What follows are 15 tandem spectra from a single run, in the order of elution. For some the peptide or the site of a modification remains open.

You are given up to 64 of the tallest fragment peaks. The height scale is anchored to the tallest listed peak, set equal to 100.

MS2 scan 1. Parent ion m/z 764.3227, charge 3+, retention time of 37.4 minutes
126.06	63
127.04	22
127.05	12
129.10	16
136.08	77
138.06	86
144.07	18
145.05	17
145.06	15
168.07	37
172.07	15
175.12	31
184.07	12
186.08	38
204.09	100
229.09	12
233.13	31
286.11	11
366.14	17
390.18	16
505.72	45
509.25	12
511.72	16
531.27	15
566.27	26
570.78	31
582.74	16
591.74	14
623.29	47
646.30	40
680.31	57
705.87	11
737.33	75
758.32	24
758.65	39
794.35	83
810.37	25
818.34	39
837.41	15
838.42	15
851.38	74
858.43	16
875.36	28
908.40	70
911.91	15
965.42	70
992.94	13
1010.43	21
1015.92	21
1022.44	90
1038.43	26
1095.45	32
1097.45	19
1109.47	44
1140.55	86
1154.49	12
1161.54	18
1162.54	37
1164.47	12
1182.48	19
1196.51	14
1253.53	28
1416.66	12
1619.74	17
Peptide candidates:
- VHGGDSPVEC[+57.0215]GEC[+57.0215]GELC[+57.0215]WSR: 60%
What each peak is:
126.06	63	unknown
127.04	22	unknown
127.05	12	unknown
129.10	16	unknown
136.08	77	unknown
138.06	86	unknown
144.07	18	unknown
145.05	17	unknown
145.06	15	unknown
168.07	37	unknown
172.07	15	unknown
175.12	31	y1
184.07	12	unknown
186.08	38	unknown
204.09	100	unknown
229.09	12	unknown
233.13	31	unknown
286.11	11	unknown
366.14	17	unknown
390.18	16	unknown
505.72	45	unknown
509.25	12	unknown
511.72	16	unknown
531.27	15	unknown
566.27	26	unknown
570.78	31	unknown
582.74	16	unknown
591.74	14	unknown
623.29	47	unknown
646.30	40	unknown
680.31	57	unknown
705.87	11	unknown
737.33	75	unknown
758.32	24	prec-H2O+++
758.65	39	prec-NH3+++
794.35	83	unknown
810.37	25	unknown
818.34	39	unknown
837.41	15	unknown
838.42	15	unknown
851.38	74	unknown
858.43	16	unknown
875.36	28	unknown
908.40	70	unknown
911.91	15	unknown
965.42	70	unknown
992.94	13	unknown
1010.43	21	a10
1015.92	21	unknown
1022.44	90	unknown
1038.43	26	b10
1095.45	32	b11
1097.45	19	unknown
1109.47	44	unknown
1140.55	86	unknown
1154.49	12	unknown
1161.54	18	unknown
1162.54	37	unknown
1164.47	12	unknown
1182.48	19	unknown
1196.51	14	unknown
1253.53	28	y10
1416.66	12	unknown
1619.74	17	unknown

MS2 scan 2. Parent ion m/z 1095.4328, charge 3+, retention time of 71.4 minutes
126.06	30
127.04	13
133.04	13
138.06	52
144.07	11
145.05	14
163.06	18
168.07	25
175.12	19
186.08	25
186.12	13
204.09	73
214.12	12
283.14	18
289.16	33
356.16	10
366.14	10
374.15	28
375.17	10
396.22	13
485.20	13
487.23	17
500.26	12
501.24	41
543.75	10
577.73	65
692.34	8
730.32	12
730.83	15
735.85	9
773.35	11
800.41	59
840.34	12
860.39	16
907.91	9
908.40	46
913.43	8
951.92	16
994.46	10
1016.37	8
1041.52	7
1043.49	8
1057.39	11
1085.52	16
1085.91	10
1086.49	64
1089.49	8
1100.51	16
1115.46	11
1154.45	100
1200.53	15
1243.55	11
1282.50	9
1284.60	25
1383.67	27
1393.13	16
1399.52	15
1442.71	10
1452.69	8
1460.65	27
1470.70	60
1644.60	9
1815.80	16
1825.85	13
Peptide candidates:
- NVC[+57.0215]IPQDQC[+57.0215]PSC[+57.0215]GGDENAQPGC[+57.0215]GNYC[+57.0215]GNR: 90%
Modifications: carbamidomethylation on C3, carbamidomethylation on C9, carbamidomethylation on C12, carbamidomethylation on C22 and carbamidomethylation on C26
Elemental formula: C126H194N44O50S5
Monoisotopic mass: 3283.2594 Da
Bond coverage: 10 of 28
Protein match: Zonadhesin-like (A0A8R2R4Q9)
What each peak is:
126.06	30	unknown
127.04	13	unknown
133.04	13	immonium C(cam)
138.06	52	unknown
144.07	11	unknown
145.05	14	unknown
163.06	18	unknown
168.07	25	unknown
175.12	19	y1
186.08	25	unknown
186.12	13	a2
204.09	73	unknown
214.12	12	b2
283.14	18	internal QPG
289.16	33	y2
356.16	10	unknown
366.14	10	unknown
374.15	28	b3
375.17	10	unknown
396.22	13	unknown
485.20	13	unknown
487.23	17	b4
500.26	12	unknown
501.24	41	unknown
543.75	10	unknown
577.73	65	y10++
692.34	8	unknown
730.32	12	unknown
730.83	15	unknown
735.85	9	unknown
773.35	11	unknown
800.41	59	unknown
840.34	12	y7
860.39	16	unknown
907.91	9	unknown
908.40	46	unknown
913.43	8	unknown
951.92	16	unknown
994.46	10	unknown
1016.37	8	unknown
1041.52	7	unknown
1043.49	8	unknown
1057.39	11	y9
1085.52	16	unknown
1085.91	10	unknown
1086.49	64	unknown
1089.49	8	unknown
1100.51	16	unknown
1115.46	11	b9
1154.45	100	y10
1200.53	15	unknown
1243.55	11	unknown
1282.50	9	y11
1284.60	25	unknown
1383.67	27	unknown
1393.13	16	unknown
1399.52	15	y25++
1442.71	10	unknown
1452.69	8	unknown
1460.65	27	unknown
1470.70	60	unknown
1644.60	9	unknown
1815.80	16	unknown
1825.85	13	unknown

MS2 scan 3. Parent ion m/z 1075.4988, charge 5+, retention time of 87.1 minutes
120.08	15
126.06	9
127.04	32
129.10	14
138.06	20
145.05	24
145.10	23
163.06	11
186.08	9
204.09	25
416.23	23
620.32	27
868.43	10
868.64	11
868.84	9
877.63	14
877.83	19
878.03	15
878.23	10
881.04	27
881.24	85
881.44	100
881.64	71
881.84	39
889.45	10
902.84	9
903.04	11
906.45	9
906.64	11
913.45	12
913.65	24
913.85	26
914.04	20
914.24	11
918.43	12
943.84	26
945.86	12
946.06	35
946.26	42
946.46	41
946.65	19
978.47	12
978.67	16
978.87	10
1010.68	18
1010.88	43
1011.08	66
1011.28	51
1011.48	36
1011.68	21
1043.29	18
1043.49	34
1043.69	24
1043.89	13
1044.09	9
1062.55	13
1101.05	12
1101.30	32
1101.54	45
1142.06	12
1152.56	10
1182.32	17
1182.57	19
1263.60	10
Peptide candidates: no peptide assigned

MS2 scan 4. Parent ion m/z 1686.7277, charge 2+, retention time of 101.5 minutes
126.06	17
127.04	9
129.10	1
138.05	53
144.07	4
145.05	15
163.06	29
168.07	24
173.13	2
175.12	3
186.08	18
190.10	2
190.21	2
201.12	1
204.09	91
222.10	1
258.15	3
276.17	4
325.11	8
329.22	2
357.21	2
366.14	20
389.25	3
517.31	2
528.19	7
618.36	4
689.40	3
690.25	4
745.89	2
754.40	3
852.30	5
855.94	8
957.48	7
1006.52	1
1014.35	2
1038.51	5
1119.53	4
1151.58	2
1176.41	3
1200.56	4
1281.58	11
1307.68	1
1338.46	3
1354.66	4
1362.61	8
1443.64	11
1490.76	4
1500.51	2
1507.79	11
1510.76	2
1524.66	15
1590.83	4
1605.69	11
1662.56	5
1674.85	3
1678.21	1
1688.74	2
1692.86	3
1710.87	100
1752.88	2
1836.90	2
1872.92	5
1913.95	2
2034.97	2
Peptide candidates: not identified

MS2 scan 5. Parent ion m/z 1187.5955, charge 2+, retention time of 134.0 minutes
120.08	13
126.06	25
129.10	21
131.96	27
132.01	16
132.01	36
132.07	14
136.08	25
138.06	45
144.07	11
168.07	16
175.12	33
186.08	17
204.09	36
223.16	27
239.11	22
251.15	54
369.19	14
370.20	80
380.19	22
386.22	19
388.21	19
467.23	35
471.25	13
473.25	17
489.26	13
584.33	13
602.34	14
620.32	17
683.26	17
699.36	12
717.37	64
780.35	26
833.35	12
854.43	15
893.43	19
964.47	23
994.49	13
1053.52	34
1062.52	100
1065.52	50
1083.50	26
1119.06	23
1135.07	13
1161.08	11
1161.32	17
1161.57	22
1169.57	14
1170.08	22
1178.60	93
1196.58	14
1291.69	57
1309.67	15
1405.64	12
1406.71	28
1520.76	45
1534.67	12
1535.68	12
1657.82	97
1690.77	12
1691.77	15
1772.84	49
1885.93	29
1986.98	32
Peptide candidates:
- HLHTLDHNDIITALC[+57.0215]FSPNR: 99%
Modifications: carbamidomethylation on C15
Elemental formula: C103H160N32O31S
Monoisotopic mass: 2373.1648 Da
Bond coverage: 18 of 19
What each peak is:
120.08	13	immonium F
126.06	25	unknown
129.10	21	unknown
131.96	27	unknown
132.01	16	unknown
132.01	36	unknown
132.07	14	unknown
136.08	25	unknown
138.06	45	unknown
144.07	11	unknown
168.07	16	unknown
175.12	33	y1
186.08	17	unknown
204.09	36	unknown
223.16	27	a2
239.11	22	internal HT
251.15	54	b2
369.19	14	y3-NH3
370.20	80	b3-H2O
380.19	22	unknown
386.22	19	y3
388.21	19	b3
467.23	35	internal HTLD
471.25	13	b4-H2O
473.25	17	y4
489.26	13	b4
584.33	13	b5-H2O
602.34	14	b5
620.32	17	y5
683.26	17	unknown
699.36	12	b6-H2O
717.37	64	b6
780.35	26	y6
833.35	12	unknown
854.43	15	b7
893.43	19	y7
964.47	23	y8
994.49	13	unknown
1053.52	34	y18-H2O++
1062.52	100	y18++
1065.52	50	y9
1083.50	26	b9
1119.06	23	y19++
1135.07	13	unknown
1161.08	11	unknown
1161.32	17	unknown
1161.57	22	y10-NH3
1169.57	14	unknown
1170.08	22	unknown
1178.60	93	y10
1196.58	14	b10
1291.69	57	y11
1309.67	15	b11
1405.64	12	unknown
1406.71	28	y12
1520.76	45	y13
1534.67	12	unknown
1535.68	12	unknown
1657.82	97	y14
1690.77	12	unknown
1691.77	15	unknown
1772.84	49	y15
1885.93	29	y16
1986.98	32	y17

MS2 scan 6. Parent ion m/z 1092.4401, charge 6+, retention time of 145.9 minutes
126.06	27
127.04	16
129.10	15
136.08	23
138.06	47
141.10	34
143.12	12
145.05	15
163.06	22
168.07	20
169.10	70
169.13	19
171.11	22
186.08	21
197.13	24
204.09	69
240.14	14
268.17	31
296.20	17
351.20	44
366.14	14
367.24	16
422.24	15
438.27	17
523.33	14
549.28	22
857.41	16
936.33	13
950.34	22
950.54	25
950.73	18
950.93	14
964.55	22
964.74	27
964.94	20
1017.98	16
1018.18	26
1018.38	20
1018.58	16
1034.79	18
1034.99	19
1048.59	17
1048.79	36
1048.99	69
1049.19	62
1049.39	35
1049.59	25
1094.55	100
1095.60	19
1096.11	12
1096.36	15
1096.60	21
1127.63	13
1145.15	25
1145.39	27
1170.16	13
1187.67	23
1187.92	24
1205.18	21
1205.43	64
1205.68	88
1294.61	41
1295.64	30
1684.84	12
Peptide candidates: unknown

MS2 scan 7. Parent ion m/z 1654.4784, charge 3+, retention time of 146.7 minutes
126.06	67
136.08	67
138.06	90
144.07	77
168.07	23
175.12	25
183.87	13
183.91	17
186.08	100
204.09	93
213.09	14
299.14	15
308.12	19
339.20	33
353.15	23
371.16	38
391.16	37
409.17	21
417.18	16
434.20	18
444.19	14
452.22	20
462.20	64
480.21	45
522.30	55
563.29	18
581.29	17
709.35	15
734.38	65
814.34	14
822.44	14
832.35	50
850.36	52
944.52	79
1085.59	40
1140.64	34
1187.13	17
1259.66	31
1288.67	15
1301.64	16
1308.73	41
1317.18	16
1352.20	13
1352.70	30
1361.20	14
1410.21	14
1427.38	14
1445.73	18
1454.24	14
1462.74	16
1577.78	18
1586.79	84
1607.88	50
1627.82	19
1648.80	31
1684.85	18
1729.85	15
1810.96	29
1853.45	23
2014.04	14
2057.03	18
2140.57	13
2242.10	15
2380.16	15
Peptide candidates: none found

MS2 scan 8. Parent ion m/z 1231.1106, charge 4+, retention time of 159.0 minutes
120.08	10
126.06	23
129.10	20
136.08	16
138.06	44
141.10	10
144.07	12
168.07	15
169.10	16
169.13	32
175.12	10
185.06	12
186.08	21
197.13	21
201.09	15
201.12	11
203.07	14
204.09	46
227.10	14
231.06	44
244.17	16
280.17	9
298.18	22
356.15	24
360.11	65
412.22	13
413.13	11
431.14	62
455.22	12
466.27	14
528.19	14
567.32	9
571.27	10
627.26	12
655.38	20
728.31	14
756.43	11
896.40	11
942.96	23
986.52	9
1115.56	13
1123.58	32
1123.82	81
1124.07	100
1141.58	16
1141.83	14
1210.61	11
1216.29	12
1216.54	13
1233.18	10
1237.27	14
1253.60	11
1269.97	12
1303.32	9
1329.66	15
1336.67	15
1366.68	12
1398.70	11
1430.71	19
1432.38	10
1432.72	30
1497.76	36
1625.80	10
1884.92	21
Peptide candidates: no peptide assigned

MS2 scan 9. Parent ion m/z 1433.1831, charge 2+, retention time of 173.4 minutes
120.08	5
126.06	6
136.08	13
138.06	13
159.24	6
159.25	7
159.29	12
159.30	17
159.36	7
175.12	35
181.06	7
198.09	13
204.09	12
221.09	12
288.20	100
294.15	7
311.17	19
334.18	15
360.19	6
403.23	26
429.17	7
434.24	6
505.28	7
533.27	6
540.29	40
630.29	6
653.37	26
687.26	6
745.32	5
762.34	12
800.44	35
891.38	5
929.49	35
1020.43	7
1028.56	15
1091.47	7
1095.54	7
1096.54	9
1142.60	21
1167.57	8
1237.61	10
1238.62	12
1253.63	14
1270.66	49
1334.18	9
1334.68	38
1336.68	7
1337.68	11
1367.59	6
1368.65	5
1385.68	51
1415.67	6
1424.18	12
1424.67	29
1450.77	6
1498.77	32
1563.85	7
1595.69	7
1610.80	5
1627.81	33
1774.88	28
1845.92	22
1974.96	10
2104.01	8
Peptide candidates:
- YGLAGANDEEAFEIDQNVEFLHDIR: 99%
Modifications: none
Elemental formula: C126H185N33O44
Monoisotopic mass: 2864.3253 Da
Bond coverage: 20 of 24
Protein match: glutathione transferase (692631, Q7Z1E3)
What each peak is:
120.08	5	immonium F
126.06	6	unknown
136.08	13	immonium Y
138.06	13	unknown
159.24	6	unknown
159.25	7	unknown
159.29	12	unknown
159.30	17	unknown
159.36	7	unknown
175.12	35	y1
181.06	7	unknown
198.09	13	unknown
204.09	12	unknown
221.09	12	b2
288.20	100	y2
294.15	7	unknown
311.17	19	unknown
334.18	15	b3
360.19	6	unknown
403.23	26	y3
429.17	7	unknown
434.24	6	unknown
505.28	7	a6
533.27	6	b6
540.29	40	y4
630.29	6	b7-NH3
653.37	26	y5
687.26	6	unknown
745.32	5	b8-NH3
762.34	12	b8
800.44	35	y6
891.38	5	b9
929.49	35	y7
1020.43	7	b10
1028.56	15	y8
1091.47	7	b11
1095.54	7	unknown
1096.54	9	unknown
1142.60	21	y9
1167.57	8	unknown
1237.61	10	unknown
1238.62	12	unknown
1253.63	14	y10-NH3
1270.66	49	y10
1334.18	9	unknown
1334.68	38	unknown
1336.68	7	unknown
1337.68	11	unknown
1367.59	6	b13
1368.65	5	y11-NH3
1385.68	51	y11
1415.67	6	unknown
1424.18	12	prec-H2O++
1424.67	29	prec-NH3++
1450.77	6	unknown
1498.77	32	y12
1563.85	7	unknown
1595.69	7	b15
1610.80	5	unknown
1627.81	33	y13
1774.88	28	y14
1845.92	22	y15
1974.96	10	y16
2104.01	8	y17

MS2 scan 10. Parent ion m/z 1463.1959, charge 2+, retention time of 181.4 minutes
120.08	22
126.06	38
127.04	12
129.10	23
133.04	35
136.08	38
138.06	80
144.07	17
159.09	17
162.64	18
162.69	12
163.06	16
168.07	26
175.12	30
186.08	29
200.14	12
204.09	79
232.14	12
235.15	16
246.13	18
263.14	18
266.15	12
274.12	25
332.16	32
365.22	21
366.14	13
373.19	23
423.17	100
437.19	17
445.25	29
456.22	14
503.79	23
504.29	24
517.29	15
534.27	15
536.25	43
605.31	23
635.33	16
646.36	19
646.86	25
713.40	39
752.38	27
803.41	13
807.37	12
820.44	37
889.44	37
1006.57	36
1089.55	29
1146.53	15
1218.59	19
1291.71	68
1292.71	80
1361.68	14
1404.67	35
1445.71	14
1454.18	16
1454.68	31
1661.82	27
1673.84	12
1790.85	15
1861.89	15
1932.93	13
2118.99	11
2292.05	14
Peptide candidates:
- VYC[+57.0215]LVGDGEAAEGSIWESLHFASHYK: 99%
Modifications: carbamidomethylation on C3
Elemental formula: C132H189N33O41S
Monoisotopic mass: 2924.3439 Da
Bond coverage: 16 of 25
Protein match: transketolase (692848, Q2F645)
What each peak is:
120.08	22	immonium F
126.06	38	unknown
127.04	12	unknown
129.10	23	y1-H2O
133.04	35	immonium C(cam)
136.08	38	immonium Y
138.06	80	unknown
144.07	17	unknown
159.09	17	immonium W
162.64	18	unknown
162.69	12	unknown
163.06	16	unknown
168.07	26	unknown
175.12	30	unknown
186.08	29	unknown
200.14	12	unknown
204.09	79	unknown
232.14	12	unknown
235.15	16	a2
246.13	18	unknown
263.14	18	b2
266.15	12	unknown
274.12	25	unknown
332.16	32	unknown
365.22	21	unknown
366.14	13	unknown
373.19	23	internal C[+57.0215]LV
423.17	100	b3
437.19	17	internal YC[+57.0215]L
445.25	29	unknown
456.22	14	unknown
503.79	23	unknown
504.29	24	unknown
517.29	15	unknown
534.27	15	y4
536.25	43	b4
605.31	23	y5
635.33	16	b5
646.36	19	unknown
646.86	25	unknown
713.40	39	unknown
752.38	27	y6
803.41	13	unknown
807.37	12	b7
820.44	37	unknown
889.44	37	y7
1006.57	36	unknown
1089.55	29	y9
1146.53	15	unknown
1218.59	19	y10
1291.71	68	unknown
1292.71	80	unknown
1361.68	14	unknown
1404.67	35	y11
1445.71	14	unknown
1454.18	16	prec-H2O++
1454.68	31	prec-NH3++
1661.82	27	y14
1673.84	12	unknown
1790.85	15	y15
1861.89	15	y16
1932.93	13	y17
2118.99	11	y19
2292.05	14	unknown

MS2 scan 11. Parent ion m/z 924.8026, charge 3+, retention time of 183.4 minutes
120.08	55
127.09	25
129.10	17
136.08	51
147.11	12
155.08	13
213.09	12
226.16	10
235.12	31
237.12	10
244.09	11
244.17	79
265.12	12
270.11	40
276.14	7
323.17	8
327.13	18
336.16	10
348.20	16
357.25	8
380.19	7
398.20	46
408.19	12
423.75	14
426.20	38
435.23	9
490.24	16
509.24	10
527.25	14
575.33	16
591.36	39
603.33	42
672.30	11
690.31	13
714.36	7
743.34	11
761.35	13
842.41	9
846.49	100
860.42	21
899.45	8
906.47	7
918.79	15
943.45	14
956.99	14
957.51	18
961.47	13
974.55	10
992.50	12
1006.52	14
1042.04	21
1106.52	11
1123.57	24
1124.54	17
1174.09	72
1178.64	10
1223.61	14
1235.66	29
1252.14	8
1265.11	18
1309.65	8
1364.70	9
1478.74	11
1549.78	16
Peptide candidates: unknown

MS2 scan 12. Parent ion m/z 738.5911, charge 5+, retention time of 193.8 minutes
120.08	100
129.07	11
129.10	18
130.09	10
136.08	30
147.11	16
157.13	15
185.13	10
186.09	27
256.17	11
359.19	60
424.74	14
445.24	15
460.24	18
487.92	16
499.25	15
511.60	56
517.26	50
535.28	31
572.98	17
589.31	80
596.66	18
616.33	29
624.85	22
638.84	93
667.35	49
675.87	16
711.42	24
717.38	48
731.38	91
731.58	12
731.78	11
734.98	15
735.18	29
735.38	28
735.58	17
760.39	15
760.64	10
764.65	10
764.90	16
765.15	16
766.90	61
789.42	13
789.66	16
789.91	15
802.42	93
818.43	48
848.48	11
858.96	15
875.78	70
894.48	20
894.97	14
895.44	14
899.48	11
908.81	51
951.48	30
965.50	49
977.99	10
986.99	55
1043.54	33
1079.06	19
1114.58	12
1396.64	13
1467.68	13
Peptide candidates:
- RGDAVLVHAGSGGVGQAAIAIALHAGC[+57.0215]DVFTTVGTPDK: 98%
Modifications: carbamidomethylation on C27
Elemental formula: C159H258N48O51S
Monoisotopic mass: 3687.8791 Da
Bond coverage: 21 of 37
Protein match: Fatty acid synthase (A0A8R2R2F9)
What each peak is:
120.08	100	immonium F
129.07	11	internal AG
129.10	18	y1-H2O
130.09	10	y1-NH3
136.08	30	unknown
147.11	16	y1
157.13	15	internal AI-CO
185.13	10	internal AI
186.09	27	internal GQ
256.17	11	internal AAI
359.19	60	y3
424.74	14	b8++
445.24	15	b15+++
460.24	18	y4
487.92	16	b16+++
499.25	15	unknown
511.60	56	b17+++
517.26	50	y5
535.28	31	b18+++
572.98	17	b19+++
589.31	80	b13++
596.66	18	b20+++
616.33	29	y6
624.85	22	unknown
638.84	93	b14++
667.35	49	b15++
675.87	16	unknown
711.42	24	b7
717.38	48	y7
731.38	91	b16++
731.58	12	unknown
731.78	11	unknown
734.98	15	prec-H2O^5
735.18	29	prec-NH3^5
735.38	28	prec-NH3^5 isotope
735.58	17	prec-NH3^5 2nd isotope
760.39	15	unknown
760.64	10	unknown
764.65	10	unknown
764.90	16	unknown
765.15	16	unknown
766.90	61	b17++
789.42	13	unknown
789.66	16	unknown
789.91	15	unknown
802.42	93	b18++
818.43	48	y8
848.48	11	b8
858.96	15	b19++
875.78	70	b28+++
894.48	20	b20++
894.97	14	unknown
895.44	14	unknown
899.48	11	unknown
908.81	51	b29+++
951.48	30	y18++
965.50	49	y9
977.99	10	y19-H2O++
986.99	55	y19++
1043.54	33	y20++
1079.06	19	y21++
1114.58	12	y22++
1396.64	13	y13
1467.68	13	y14

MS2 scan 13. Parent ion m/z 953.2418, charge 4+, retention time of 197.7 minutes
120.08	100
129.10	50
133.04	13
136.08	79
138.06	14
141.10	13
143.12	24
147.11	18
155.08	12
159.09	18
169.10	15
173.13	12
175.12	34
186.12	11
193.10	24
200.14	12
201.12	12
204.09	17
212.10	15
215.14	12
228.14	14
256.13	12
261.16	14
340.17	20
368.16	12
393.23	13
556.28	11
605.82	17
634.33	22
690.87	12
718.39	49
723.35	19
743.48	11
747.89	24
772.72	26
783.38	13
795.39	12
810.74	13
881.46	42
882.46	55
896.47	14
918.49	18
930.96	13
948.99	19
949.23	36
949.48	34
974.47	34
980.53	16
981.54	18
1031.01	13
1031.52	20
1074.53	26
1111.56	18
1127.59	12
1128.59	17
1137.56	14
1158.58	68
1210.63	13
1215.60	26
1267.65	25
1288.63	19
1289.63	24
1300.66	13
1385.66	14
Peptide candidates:
- FQEHLQLTNVGINPASISFNTLTMESDKFIC[+57.0215]VR: 90%
Modifications: carbamidomethylation on C31
Elemental formula: C168H265N45O52S2
Monoisotopic mass: 3808.8917 Da
Bond coverage: 13 of 32
Protein match: Clathrin heavy chain (100233163, B7XFU6)
What each peak is:
120.08	100	immonium F
129.10	50	unknown
133.04	13	immonium C(cam)
136.08	79	unknown
138.06	14	unknown
141.10	13	unknown
143.12	24	unknown
147.11	18	unknown
155.08	12	unknown
159.09	18	unknown
169.10	15	unknown
173.13	12	unknown
175.12	34	y1
186.12	11	unknown
193.10	24	unknown
200.14	12	unknown
201.12	12	unknown
204.09	17	unknown
212.10	15	unknown
215.14	12	unknown
228.14	14	unknown
256.13	12	internal PAS
261.16	14	unknown
340.17	20	unknown
368.16	12	unknown
393.23	13	unknown
556.28	11	b9++
605.82	17	b10++
634.33	22	b11++
690.87	12	b12++
718.39	49	unknown
723.35	19	unknown
743.48	11	unknown
747.89	24	b13++
772.72	26	y20+++
783.38	13	b6
795.39	12	unknown
810.74	13	y21+++
881.46	42	unknown
882.46	55	unknown
896.47	14	b7
918.49	18	unknown
930.96	13	y15++
948.99	19	prec-NH3++++
949.23	36	prec-NH3++++ isotope
949.48	34	prec-NH3++++ 2nd isotope
974.47	34	y16++
980.53	16	unknown
981.54	18	unknown
1031.01	13	y17++
1031.52	20	y17++ isotope
1074.53	26	y18++
1111.56	18	b9
1127.59	12	unknown
1128.59	17	unknown
1137.56	14	unknown
1158.58	68	y20++
1210.63	13	b10
1215.60	26	y21++
1267.65	25	b11
1288.63	19	unknown
1289.63	24	unknown
1300.66	13	y23++
1385.66	14	y11

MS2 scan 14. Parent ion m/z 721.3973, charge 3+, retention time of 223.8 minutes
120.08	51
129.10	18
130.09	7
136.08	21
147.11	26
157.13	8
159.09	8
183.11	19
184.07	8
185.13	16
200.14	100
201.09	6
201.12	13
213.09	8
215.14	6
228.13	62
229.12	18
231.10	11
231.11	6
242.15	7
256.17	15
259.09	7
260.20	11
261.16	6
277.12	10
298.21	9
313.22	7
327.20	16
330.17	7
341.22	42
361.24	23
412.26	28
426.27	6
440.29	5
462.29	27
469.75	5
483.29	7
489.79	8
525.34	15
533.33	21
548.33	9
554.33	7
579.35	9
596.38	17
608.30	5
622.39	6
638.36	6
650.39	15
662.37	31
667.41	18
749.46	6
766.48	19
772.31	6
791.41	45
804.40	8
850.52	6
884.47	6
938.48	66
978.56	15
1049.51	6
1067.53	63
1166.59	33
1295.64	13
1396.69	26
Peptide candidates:
- NLLAIAAVTEVEFEEATTIK: 99%
Modifications: none
Elemental formula: C97H160N22O33
Monoisotopic mass: 2161.1518 Da
Bond coverage: 18 of 19
What each peak is:
120.08	51	immonium F
129.10	18	y1-H2O
130.09	7	y1-NH3
136.08	21	unknown
147.11	26	y1
157.13	8	internal LA-CO
159.09	8	unknown
183.11	19	internal VT-H2O
184.07	8	unknown
185.13	16	internal LA
200.14	100	a2
201.09	6	internal EA
201.12	13	internal VT
213.09	8	internal TE-H2O
215.14	6	internal TI
228.13	62	b2
229.12	18	internal EV
231.10	11	internal TE
231.11	6	unknown
242.15	7	internal AAV
256.17	15	internal AIA
259.09	7	internal EE
260.20	11	y2
261.16	6	unknown
277.12	10	internal EF
298.21	9	internal LLA
313.22	7	a3
327.20	16	internal AIAA
330.17	7	internal VTE
341.22	42	b3
361.24	23	y3
412.26	28	b4
426.27	6	unknown
440.29	5	unknown
462.29	27	y4
469.75	5	y8++
483.29	7	unknown
489.79	8	unknown
525.34	15	b5
533.33	21	y5
548.33	9	unknown
554.33	7	unknown
579.35	9	b6-NH3
596.38	17	b6
608.30	5	unknown
622.39	6	unknown
638.36	6	unknown
650.39	15	b7-NH3
662.37	31	y6
667.41	18	b7
749.46	6	b8-NH3
766.48	19	b8
772.31	6	unknown
791.41	45	y7
804.40	8	unknown
850.52	6	unknown
884.47	6	unknown
938.48	66	y8
978.56	15	b10-H2O
1049.51	6	y9-H2O
1067.53	63	y9
1166.59	33	y10
1295.64	13	y11
1396.69	26	y12

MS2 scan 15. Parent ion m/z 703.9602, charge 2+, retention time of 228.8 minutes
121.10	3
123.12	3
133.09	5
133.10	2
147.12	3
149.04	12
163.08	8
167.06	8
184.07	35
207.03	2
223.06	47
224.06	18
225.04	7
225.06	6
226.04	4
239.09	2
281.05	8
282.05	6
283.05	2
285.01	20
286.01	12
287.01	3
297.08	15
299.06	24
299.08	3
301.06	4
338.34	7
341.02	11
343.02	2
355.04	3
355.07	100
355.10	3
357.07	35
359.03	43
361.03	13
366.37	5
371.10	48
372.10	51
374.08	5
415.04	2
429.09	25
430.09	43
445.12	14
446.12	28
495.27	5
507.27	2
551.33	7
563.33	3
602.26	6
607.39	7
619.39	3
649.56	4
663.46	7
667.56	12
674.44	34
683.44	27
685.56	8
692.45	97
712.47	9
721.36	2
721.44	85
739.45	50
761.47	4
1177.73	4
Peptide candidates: no peptide assigned

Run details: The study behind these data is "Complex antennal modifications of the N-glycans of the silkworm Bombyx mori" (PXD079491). Sample: Bombyx mori. Silkworm proteins, HILIC-enriched and trypsin-digested in solution (or gel bands in-gel digested), run on an Ultimate 3000 nano-HPLC with PepMap precolumn and a Q Exactive HF by LC-MS/MS. Sample details: extract: HILIC glycopeptide enrichment, trypsin in-solution digest. Proteolysis was carried out with trypsin. How were the spectra acquired? On Q Exactive HF, using HCD.